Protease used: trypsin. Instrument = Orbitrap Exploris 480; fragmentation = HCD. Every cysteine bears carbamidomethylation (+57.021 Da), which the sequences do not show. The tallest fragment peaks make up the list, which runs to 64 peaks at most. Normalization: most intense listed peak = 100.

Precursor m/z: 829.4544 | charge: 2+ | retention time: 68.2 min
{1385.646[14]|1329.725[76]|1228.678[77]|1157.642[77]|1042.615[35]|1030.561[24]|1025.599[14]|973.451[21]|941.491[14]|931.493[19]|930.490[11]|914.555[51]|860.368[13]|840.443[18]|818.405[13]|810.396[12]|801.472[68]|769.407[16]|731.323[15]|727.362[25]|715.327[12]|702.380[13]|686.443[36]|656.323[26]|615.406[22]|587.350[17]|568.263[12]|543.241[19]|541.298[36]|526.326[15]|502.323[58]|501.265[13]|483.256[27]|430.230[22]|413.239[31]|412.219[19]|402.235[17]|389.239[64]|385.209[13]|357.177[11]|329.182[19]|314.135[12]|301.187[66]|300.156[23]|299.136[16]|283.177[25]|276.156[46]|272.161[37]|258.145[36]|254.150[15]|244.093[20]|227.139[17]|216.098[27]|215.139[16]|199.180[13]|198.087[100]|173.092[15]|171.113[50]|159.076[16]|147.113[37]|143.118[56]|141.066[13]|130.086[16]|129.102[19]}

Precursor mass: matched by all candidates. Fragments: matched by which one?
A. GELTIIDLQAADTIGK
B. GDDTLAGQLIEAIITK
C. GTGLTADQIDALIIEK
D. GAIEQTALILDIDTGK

Best fit: C
b and y ions matched: 2 for A, 1 for B, 17 for C and 1 for D.

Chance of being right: 0.99
What each peak is:
- 129.102: y1-H2O
- 130.086: y1-NH3
- 141.066: b2-H2O
- 147.113: y1
- 159.076: b2
- 173.092: TA internal
- 198.087: b3-H2O
- 215.139: LT internal
- 216.098: b3
- 244.093: DQ internal
- 258.145: y2-H2O
- 276.156: y2
- 300.156: IDA internal
- 301.187: a4
- 329.182: b4
- 357.177: DQI internal
- 389.239: y3
- 402.235: a5
- 412.219: b5-H2O
- 413.239: IDAL internal
- 430.230: b5
- 483.256: b6-H2O
- 501.265: b6
- 502.323: y4
- 615.406: y5
- 686.443: y6
- 801.472: y7
- 914.555: y8
- 1042.615: y9
- 1157.642: y10
- 1228.678: y11
- 1329.725: y12
Another precursor seems to contribute: GLTPTDVLEYYEEK (2+), giving b2 171.113, b3 272.161, y4 568.263, y5 731.323, y6 860.368, y7 973.451, y11 1385.646